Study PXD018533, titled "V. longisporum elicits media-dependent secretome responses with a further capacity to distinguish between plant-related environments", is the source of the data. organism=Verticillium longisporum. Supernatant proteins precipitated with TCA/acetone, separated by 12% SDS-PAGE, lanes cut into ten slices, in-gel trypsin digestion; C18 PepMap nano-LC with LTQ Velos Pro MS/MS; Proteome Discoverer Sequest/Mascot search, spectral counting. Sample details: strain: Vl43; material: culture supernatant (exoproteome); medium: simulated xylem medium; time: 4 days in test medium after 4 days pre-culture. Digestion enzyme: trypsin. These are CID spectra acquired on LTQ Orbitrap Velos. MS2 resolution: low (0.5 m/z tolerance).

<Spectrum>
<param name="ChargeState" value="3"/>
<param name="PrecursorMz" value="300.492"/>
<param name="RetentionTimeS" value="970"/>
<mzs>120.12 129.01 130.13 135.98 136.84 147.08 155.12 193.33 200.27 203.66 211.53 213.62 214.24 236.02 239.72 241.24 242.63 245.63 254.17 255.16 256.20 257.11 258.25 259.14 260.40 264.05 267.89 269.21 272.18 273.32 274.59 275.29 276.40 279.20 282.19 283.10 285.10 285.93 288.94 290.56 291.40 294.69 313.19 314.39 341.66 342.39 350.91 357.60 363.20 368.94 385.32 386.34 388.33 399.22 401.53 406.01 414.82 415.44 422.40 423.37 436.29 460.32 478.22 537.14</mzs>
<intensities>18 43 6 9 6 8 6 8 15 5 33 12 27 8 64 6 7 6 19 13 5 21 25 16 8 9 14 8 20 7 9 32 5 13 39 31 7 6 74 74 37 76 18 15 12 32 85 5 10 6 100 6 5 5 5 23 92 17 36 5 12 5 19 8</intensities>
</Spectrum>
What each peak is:
* 147.08 = y1 +K
* 275.29 = y2 +Q
* 422.40 = y3 +F
* 269.21 = y4 2+ +D
* 350.91 = y5 2+ +Y
* 414.82 = y6 2+ +K
* 200.27 = b2 +AK
* 363.20 = b3 +Y
* 478.22 = b4 +D
* 239.72 = b4 2+
* 313.19 = b5 2+ +F
* 258.25 = y2-NH3
* 294.69 = precursor-H2O 3+
* 120.12 = imm(F)
* 135.98 = imm(Y)
* 423.37 = y3 M+1
Putative IDs: {"AKYDFQK": "very strong"}
PTMs: none | Molecular formula: C42H62N10O12 | Share of listed intensity explained: 38% | Backbone bonds with an ion: 6 of 6 | Measured neutral mass: 898.454 Da | Residues the ladder does not order: none